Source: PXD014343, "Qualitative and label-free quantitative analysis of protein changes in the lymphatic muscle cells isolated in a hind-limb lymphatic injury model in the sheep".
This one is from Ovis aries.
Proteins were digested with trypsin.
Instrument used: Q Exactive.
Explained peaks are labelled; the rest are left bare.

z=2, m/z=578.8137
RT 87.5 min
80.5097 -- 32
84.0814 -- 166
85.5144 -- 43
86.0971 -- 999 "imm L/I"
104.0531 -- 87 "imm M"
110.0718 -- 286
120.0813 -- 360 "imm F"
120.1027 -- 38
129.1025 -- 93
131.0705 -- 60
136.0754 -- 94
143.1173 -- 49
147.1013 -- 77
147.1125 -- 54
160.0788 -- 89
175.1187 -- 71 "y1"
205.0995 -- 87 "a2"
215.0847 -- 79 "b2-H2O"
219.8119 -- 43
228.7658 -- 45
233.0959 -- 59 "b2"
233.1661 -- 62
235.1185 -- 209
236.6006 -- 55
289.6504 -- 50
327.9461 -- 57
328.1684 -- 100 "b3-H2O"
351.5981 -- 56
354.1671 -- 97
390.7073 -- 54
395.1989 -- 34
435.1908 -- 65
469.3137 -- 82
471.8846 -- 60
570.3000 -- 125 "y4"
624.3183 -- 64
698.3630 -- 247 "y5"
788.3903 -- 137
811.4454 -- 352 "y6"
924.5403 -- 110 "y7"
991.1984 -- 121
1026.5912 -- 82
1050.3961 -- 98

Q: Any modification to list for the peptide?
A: No, nothing to report.

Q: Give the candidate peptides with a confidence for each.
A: MTILQTFFR
Certainty: confident, 99%

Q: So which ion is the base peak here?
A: m/z 86.0971 corresponds to imm L/I, i.e. the immonium ion of leucine or isoleucine.

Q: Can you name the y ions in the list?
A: y1, y4, y5, y6 and y7.